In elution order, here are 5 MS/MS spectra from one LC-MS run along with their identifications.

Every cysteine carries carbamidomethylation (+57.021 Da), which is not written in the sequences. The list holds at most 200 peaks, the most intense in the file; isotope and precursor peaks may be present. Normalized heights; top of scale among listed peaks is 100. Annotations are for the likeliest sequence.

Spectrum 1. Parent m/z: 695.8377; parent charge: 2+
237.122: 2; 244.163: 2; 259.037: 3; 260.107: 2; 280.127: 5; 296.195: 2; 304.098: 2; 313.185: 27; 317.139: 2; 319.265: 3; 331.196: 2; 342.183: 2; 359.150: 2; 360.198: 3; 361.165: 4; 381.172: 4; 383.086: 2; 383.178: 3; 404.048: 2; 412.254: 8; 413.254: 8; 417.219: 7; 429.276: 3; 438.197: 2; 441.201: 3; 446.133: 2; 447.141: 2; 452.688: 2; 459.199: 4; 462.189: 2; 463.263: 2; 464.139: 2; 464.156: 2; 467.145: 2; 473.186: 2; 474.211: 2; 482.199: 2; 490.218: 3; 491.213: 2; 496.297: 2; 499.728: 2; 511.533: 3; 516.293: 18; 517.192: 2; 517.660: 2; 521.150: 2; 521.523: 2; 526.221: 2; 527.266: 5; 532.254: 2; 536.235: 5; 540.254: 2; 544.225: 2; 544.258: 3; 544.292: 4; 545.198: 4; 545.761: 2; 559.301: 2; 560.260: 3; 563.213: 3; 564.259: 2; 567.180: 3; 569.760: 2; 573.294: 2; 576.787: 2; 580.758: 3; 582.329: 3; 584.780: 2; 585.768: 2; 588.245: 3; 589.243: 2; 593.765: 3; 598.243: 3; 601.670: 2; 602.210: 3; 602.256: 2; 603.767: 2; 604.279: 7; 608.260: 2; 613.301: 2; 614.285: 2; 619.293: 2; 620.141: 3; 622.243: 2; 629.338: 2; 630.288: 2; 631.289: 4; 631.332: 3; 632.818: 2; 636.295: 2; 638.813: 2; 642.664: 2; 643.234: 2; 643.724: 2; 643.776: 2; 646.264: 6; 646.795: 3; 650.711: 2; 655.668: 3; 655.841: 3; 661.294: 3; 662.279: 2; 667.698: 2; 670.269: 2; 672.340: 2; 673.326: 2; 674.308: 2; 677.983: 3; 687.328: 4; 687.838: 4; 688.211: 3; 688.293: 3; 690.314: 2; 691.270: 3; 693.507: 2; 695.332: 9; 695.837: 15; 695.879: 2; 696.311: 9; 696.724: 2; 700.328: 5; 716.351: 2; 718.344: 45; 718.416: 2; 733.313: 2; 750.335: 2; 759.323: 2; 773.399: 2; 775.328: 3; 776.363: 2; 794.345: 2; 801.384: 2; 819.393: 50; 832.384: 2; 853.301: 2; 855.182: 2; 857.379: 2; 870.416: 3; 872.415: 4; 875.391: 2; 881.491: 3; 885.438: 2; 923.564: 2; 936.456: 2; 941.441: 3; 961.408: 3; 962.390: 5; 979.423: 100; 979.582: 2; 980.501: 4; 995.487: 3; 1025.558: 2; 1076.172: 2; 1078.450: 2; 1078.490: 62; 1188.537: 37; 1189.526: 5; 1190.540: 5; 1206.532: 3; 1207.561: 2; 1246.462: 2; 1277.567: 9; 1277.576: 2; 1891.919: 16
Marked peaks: 360.198 = y3+ | 417.219 = y4+ | 516.293 = y5+ | 718.344 = y7+ | 819.393 = y8+ | 979.423 = y9+ | 490.218 = y9++ | 1078.490 = y10+ | 1277.576 = y12+ | 313.185 = b3+ | 412.254 = b4+ | 673.326 = b6+ | 875.391 = b8+ | 613.301 = y6-H2O+ | 614.285 = y6-NH3+ | 700.328 = y7-H2O+ | 801.384 = y8-H2O+ | 961.408 = y9-H2O+ | 962.390 = y9-NH3+ | 1188.537 = y11-H2O+ | 630.288 = y12-H2O++ | 857.379 = b8-H2O+ | 687.328 = p-NH3++ | 695.837 = p++ | 260.107 = int. VC | 459.199 = int. AQVC | 464.139 = int. CTSD
Suggested sequence: IAQVCTSDVGGQR (prob. 99%)
PTMs: only the fixed ones | Elemental formula: C55H95N19O21S | Residues the ladder does not order: A2-Q3, S7-D8, G11-R13

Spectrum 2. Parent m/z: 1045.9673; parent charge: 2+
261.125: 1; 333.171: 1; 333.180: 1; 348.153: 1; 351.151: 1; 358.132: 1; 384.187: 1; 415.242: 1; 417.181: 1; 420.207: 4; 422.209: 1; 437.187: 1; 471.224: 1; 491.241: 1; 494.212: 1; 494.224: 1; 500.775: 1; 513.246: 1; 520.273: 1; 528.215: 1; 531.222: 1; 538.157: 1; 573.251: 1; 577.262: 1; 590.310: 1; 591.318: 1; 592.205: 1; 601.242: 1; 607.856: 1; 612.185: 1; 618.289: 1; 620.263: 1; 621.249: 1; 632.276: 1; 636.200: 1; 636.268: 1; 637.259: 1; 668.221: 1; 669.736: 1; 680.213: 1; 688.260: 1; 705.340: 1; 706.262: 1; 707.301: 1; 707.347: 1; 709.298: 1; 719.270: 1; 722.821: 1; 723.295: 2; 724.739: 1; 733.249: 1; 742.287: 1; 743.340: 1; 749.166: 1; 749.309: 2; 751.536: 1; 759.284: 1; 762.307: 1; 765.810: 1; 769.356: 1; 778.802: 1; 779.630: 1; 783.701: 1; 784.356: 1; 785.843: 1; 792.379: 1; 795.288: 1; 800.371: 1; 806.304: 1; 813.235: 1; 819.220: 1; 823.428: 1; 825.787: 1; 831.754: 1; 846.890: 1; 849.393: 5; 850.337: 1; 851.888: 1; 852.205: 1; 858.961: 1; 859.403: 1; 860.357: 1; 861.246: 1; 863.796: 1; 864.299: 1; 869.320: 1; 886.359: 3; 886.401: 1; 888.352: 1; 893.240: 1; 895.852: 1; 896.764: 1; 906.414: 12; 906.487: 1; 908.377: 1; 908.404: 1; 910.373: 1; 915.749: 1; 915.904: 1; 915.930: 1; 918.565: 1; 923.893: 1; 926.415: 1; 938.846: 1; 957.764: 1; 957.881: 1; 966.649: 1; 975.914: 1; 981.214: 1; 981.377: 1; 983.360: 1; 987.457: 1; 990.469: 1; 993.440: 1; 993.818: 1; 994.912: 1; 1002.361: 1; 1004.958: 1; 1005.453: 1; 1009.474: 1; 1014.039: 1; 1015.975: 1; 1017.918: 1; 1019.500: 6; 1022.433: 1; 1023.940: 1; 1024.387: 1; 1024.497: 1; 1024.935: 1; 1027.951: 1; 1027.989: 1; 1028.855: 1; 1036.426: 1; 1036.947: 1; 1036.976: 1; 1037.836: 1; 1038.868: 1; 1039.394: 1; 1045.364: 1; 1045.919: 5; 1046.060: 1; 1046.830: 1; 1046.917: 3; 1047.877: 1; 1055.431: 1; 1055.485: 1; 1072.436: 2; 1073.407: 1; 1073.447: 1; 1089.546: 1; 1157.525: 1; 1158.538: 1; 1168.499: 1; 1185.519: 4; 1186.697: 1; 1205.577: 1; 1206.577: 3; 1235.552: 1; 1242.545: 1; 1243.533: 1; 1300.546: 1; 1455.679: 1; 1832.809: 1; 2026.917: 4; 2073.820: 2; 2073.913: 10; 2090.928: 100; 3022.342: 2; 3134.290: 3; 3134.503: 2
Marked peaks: 333.180 = y3+ | 420.207 = y4+ | 590.310 = y6+ | 705.340 = y7+ | 792.379 = y8+ | 849.393 = y9+ | 906.414 = y10+ | 1019.500 = y11+ | 1205.577 = y12+ | 1455.679 = y14+ | 915.904 = y18++ | 261.125 = b2+ | 636.268 = b6+ | 723.295 = b7+ | 886.359 = b8+ | 1072.436 = b9+ | 1185.519 = b10+ | 1242.545 = b11+ | 417.181 = b4-H2O+ | 1168.499 = b10-NH3+ | 1157.525 = a10+ | 2090.928 = p+ | 1073.447 = b9+ isotope | 1158.538 = a10+ isotope
Suggested sequence: M(+15.99)ISSSNSYWIGGSDAVSEGK (prob. 90%)
PTMs: oxidation on M1 | Elemental formula: C88H135N23O34S | Residues the ladder does not order: M1-I2, S3-N6, A15-V16, E18-K20

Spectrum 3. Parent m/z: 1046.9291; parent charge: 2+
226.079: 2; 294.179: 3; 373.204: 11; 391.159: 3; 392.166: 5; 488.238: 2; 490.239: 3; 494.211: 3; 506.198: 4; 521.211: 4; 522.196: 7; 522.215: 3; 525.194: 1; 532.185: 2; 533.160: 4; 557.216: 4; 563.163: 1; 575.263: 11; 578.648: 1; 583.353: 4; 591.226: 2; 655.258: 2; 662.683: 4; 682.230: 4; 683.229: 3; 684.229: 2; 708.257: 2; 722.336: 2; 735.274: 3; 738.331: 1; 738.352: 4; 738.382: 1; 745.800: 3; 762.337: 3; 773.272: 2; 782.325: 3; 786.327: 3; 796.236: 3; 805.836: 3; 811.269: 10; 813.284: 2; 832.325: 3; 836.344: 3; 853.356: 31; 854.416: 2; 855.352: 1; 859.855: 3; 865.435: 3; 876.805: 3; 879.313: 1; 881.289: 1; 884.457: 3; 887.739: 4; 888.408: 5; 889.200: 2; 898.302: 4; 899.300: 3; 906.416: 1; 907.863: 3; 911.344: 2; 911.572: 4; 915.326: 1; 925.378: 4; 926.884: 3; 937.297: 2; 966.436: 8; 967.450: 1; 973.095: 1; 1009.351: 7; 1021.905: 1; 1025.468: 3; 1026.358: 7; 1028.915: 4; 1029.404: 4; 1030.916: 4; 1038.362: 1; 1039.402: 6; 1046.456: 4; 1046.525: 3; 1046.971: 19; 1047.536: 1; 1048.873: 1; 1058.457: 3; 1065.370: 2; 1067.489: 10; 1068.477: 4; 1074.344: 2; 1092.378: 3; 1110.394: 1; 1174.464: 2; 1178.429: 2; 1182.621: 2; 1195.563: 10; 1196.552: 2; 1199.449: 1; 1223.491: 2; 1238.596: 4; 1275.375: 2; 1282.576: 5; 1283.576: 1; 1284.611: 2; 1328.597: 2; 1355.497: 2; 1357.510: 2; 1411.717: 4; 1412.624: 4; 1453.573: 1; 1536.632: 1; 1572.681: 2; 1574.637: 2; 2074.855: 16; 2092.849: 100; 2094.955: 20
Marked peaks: 373.204 = y3+ | 488.238 = y4+ | 575.263 = y5+ | 738.331 = y6+ | 853.356 = y7+ | 966.436 = y8+ | 1067.489 = y9+ | 1195.563 = y10+ | 1282.576 = y11+ | 786.327 = y13++ | 925.378 = y15++ | 391.159 = b3+ | 522.196 = b4+ | 682.230 = b5+ | 811.269 = b6+ | 898.302 = b7+ | 1026.358 = b8+ | 1355.497 = b11+ | 226.079 = b2-H2O+ | 881.289 = b7-NH3+ | 1009.351 = b8-NH3+ | 1110.394 = b9-NH3+ | 2092.849 = p+ | 683.229 = b5+ isotope | 684.229 = b5+ 2nd isotope | 899.300 = b7+ isotope | 1283.576 = y11+ isotope
Suggested sequence: ENFMCESQTIDYSDPEK (prob. 99%)
PTMs: only the fixed ones | Elemental formula: C87H129N21O35S2 | Residues the ladder does not order: E1-N2, P15-K17

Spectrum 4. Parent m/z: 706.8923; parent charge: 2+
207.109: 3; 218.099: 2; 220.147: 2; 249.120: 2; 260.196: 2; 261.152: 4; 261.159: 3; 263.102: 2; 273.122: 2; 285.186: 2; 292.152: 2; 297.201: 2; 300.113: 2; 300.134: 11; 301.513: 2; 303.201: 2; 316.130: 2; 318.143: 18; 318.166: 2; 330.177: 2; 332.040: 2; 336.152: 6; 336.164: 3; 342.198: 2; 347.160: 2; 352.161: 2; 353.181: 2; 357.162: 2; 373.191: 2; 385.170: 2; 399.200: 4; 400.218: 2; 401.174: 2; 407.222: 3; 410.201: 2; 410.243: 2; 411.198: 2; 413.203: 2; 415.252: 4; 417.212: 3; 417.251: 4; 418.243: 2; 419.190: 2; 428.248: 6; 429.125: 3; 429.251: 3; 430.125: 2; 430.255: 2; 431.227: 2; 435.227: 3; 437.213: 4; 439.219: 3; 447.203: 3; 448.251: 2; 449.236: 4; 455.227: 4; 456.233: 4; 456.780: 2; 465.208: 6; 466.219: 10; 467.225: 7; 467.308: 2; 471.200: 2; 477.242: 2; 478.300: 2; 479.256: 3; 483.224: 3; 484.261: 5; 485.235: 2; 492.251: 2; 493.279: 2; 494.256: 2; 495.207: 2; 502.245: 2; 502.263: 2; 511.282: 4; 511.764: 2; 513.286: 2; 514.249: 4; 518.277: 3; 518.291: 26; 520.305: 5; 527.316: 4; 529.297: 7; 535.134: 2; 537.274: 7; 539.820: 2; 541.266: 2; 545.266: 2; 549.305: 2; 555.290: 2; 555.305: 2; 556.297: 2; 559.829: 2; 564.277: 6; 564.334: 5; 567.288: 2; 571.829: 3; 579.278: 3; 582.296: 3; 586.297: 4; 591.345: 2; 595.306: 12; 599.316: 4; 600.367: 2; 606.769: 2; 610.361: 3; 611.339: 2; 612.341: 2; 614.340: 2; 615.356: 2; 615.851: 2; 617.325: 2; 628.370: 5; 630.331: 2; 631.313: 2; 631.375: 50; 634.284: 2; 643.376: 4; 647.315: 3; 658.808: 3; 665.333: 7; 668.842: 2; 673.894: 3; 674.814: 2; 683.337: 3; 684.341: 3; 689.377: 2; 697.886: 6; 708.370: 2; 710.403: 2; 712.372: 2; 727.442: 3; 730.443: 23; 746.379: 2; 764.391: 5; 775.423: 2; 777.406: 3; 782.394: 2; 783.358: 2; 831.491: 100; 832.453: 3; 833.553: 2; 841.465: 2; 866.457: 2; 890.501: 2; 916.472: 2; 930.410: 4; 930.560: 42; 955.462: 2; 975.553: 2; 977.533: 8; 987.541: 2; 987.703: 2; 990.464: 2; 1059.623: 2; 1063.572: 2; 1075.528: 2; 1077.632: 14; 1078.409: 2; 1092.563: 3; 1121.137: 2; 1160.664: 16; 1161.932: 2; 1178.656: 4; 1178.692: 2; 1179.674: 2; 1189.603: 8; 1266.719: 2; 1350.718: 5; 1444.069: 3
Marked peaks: 303.201 = y3+ | 417.251 = y4+ | 518.291 = y5+ | 631.375 = y6+ | 730.443 = y7+ | 831.491 = y8+ | 930.560 = y9+ | 1077.632 = y10+ | 1178.656 = y11+ | 336.152 = b3+ | 483.224 = b4+ | 582.296 = b5+ | 683.337 = b6+ | 782.394 = b7+ | 400.218 = y4-NH3+ | 614.340 = y6-NH3+ | 456.780 = y9-H2O++ | 1059.623 = y10-H2O+ | 1160.664 = y11-H2O+ | 318.143 = b3-H2O+ | 465.208 = b4-H2O+ | 564.277 = b5-H2O+ | 665.333 = b6-H2O+ | 764.391 = b7-H2O+ | 1092.563 = b10-H2O+ | 207.109 = a2+ | 455.227 = a4+ | 697.886 = p-H2O++ | 415.252 = int. TVIT | 428.248 = int. VITN | 449.236 = int. TFVT | 429.251 = int. VITN isotope | 684.341 = b6+ isotope
Suggested sequence: FSTFVTVITNVGK (prob. 99%)
PTMs: none | Elemental formula: C66H105N15O19 | Residues the ladder does not order: F1-S2, V11-K13

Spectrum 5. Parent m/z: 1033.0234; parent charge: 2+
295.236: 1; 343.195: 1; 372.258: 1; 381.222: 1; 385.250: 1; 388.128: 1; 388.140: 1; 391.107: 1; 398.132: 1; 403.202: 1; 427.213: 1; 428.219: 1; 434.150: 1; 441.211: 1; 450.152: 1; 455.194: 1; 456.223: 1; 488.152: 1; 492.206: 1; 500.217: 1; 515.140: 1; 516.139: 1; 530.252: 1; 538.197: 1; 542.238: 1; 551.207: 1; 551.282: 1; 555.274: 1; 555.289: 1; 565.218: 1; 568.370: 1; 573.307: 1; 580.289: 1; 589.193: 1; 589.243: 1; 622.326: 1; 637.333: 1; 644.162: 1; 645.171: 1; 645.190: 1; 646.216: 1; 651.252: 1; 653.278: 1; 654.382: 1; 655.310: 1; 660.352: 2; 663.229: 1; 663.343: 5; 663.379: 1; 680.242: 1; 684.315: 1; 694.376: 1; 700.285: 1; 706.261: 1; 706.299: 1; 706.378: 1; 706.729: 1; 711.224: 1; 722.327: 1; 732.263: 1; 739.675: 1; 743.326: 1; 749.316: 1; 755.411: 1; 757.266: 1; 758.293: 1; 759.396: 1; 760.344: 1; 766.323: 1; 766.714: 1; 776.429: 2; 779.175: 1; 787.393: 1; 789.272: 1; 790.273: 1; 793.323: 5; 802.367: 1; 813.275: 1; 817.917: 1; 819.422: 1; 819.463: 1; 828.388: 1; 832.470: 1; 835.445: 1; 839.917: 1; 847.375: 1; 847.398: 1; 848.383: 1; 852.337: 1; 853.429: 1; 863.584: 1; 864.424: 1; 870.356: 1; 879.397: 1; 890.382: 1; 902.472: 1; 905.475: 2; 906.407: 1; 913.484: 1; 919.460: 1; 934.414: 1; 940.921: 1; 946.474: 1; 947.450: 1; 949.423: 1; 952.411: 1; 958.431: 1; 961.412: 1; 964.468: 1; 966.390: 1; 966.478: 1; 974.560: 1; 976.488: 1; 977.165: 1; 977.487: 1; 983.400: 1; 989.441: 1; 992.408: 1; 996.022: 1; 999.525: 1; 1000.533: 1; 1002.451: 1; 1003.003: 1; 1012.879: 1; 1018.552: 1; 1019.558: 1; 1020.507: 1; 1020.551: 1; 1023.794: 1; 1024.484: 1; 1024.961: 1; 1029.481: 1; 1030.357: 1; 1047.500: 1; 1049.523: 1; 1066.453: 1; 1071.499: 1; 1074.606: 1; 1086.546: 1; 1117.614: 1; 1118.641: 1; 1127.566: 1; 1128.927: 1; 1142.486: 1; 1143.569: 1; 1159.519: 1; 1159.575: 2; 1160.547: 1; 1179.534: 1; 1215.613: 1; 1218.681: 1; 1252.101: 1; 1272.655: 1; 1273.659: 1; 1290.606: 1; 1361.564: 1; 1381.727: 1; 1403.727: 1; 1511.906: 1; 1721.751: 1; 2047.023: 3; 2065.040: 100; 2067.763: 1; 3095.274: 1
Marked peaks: 663.343 = y5+ | 776.429 = y6+ | 905.475 = y7+ | 1018.552 = y8+ | 1117.614 = y9+ | 1381.727 = y11+ | 976.488 = y16++ | 427.213 = b4+ | 555.274 = b5+ | 684.315 = b6+ | 847.375 = b7+ | 1047.500 = b9+ | 759.396 = y6-NH3+ | 1029.481 = b9-H2O+ | 2065.040 = p+ | 1019.558 = y8+ isotope
Suggested sequence: LPSEQEYTVLELPYLDR (prob. 90%)
PTMs: none | Elemental formula: C94H145N21O31 | Residues the ladder does not order: P2-E4, P13-R17

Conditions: Proteins were proteolysed with trypsin. The mass spectrometer was timsTOF Pro.